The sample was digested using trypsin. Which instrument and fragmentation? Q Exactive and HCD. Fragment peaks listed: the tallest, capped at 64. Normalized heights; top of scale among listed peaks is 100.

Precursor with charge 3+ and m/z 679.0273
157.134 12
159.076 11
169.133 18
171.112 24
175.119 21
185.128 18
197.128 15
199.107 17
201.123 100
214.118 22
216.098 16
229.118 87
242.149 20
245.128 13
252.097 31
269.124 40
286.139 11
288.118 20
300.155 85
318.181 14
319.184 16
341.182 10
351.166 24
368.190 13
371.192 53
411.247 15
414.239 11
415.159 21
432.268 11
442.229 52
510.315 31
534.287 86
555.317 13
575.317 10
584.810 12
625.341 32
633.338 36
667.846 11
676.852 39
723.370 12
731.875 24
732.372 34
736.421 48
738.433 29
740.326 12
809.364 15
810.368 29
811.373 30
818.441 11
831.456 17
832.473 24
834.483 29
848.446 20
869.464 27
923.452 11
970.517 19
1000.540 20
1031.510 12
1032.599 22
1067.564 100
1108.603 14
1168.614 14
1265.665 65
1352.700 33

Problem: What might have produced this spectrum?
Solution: DLAAALQSPTPTMIDVHVR
Conf.: very high

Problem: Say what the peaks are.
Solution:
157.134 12 LA-CO internal
159.076 11 ?
169.133 18 ?
171.112 24 PT-CO internal
175.119 21 y1
185.128 18 LA internal
197.128 15 ?
199.107 17 PT internal
201.123 100 a2
214.118 22 AAA internal
216.098 16 QS internal
229.118 87 b2
242.149 20 LQ internal
245.128 13 ?
252.097 31 ?
269.124 40 ?
286.139 11 SPT internal
288.118 20 ?
300.155 85 b3
318.181 14 ?
319.184 16 ?
341.182 10 ?
351.166 24 ?
368.190 13 ?
371.192 53 b4
411.247 15 y3
414.239 11 ?
415.159 21 ?
432.268 11 ?
442.229 52 b5
510.315 31 y4
534.287 86 y9++
555.317 13 b6
575.317 10 ?
584.810 12 y10++
625.341 32 y5
633.338 36 y11++
667.846 11 y12-H2O++
676.852 39 y12++
723.370 12 ?
731.875 24 y13-H2O++
732.372 34 y13-NH3++
736.421 48 ?
738.433 29 ?
740.326 12 ?
809.364 15 ?
810.368 29 ?
811.373 30 ?
818.441 11 ?
831.456 17 ?
832.473 24 ?
834.483 29 ?
848.446 20 ?
869.464 27 y7
923.452 11 ?
970.517 19 y8
1000.540 20 ?
1031.510 12 ?
1032.599 22 ?
1067.564 100 y9
1108.603 14 ?
1168.614 14 y10
1265.665 65 y11
1352.700 33 y12